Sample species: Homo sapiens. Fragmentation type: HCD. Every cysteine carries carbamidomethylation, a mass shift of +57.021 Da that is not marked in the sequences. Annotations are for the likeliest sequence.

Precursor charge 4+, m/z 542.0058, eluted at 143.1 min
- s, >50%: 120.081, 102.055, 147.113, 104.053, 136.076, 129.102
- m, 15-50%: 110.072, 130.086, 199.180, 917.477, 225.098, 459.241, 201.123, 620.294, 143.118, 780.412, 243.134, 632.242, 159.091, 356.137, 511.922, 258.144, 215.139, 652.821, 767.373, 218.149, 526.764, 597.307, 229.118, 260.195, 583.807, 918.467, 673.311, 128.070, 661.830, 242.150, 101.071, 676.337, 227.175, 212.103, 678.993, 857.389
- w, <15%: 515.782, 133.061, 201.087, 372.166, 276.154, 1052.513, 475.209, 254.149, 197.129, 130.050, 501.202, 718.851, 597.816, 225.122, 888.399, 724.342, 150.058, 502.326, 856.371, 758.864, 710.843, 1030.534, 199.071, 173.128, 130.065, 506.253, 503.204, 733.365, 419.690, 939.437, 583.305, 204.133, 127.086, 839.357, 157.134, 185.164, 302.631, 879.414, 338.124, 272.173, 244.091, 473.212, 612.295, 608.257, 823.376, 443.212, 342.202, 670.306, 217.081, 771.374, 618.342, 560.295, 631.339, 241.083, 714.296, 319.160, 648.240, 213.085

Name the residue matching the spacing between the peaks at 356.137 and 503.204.
Spacing 147.067 -> phenylalanine (F), residue mass 147.068.

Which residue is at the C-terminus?
Lysine, K.

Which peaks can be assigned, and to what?
Imm-E (102.055), Imm-M (104.053), Imm-H (110.072), Imm-F (120.081), y1-H2O (129.102), y1-NH3 (130.086), Imm-Y (136.076), y1 (147.113), internal LL-CO (199.180), internal DL-CO (201.123), internal PN (212.103), internal LE-CO (215.139), internal SH (225.098), internal LE-H2O (225.122), internal LL (227.175), internal DL (229.118), internal LE (243.134), internal NE (244.091), y2-H2O (258.144), y2 (276.154), b3-H2O (338.124), internal DLL (342.202), b3 (356.137), internal SHF (372.166), y7^2+ (459.241), a4 (475.209), y4 (502.326), b4 (503.204), y12^3+ (511.922), y8^2+ (515.782), y9^2+ (597.307), b5 (632.242), y10-H2O^2+ (652.821), y10^2+ (661.830), y11^2+ (718.851), y12-NH3^2+ (758.864), y12^2+ (767.373), y6 (780.412), y13-NH3^2+ (823.376), y7 (917.477)

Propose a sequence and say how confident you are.
1. MSHFEPNEYIHYDLLEK: very strong, 99%

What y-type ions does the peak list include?
y1, y2, y4, y6, y7, y8, y9, y10, y11 and y12.

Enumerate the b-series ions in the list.
b3, b4 and b5.

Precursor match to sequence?
Calculation gives m/z 542.0057, hence an error of +0.3 ppm.